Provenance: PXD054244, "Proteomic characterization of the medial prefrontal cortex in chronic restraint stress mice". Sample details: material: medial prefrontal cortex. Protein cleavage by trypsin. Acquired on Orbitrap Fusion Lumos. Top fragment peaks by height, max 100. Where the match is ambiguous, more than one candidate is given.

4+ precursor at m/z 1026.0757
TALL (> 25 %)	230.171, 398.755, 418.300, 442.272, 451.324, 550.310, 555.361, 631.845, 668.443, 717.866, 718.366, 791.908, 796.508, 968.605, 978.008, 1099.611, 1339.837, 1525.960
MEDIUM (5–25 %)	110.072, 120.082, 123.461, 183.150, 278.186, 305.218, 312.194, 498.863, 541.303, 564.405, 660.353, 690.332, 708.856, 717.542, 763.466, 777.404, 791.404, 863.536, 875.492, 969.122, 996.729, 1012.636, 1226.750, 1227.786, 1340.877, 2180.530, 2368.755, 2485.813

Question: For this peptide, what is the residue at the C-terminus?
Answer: Lysine [K].

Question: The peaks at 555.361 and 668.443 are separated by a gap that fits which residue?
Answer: The spacing comes out at 113.082. That corresponds to leucine or isoleucine (L/I), residue mass 113.084.

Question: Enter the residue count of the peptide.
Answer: 29 residues in total.

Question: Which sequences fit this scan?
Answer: (+304.21)-LHLQSTDYGNFLANEASPLTVSVIDDK(+304.21)LK(+304.21) (confident)

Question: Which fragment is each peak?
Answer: 550.310 (b7^2); 451.324 (y1); 668.443 (b3); 555.361 (b2); 796.508 (b4); 398.755 (b4^2); 1525.960 (y8); 1339.837 (y6); 1099.611 (b7); 442.272 (b5^2); 418.300 (b1); 631.845 (b8^2); 968.605 (y12^2); 120.082 (imm F); 541.303 (b7-18^2); 1226.750 (y5); 763.466 (y8^2); 660.353 (b9^2); 312.194 (internal-PLT); 305.218 (intact tag); 863.536 (y10^2); 278.186 (b2^2); 564.405 (y2); 110.072 (imm H); 498.863 (y3^2); 708.856 (b10-17^2)

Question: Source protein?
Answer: V-type proton ATPase subunit d 1 (Atp6v0d1, P51863), residues 47 to 75.

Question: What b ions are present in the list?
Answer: b1, b2, b3, b4, b5, b7, b8 and b9.

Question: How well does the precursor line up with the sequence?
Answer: From the calculated m/z, 1026.0727, an error of +3.0 ppm follows.

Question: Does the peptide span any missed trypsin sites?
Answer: 1 missed: after K27.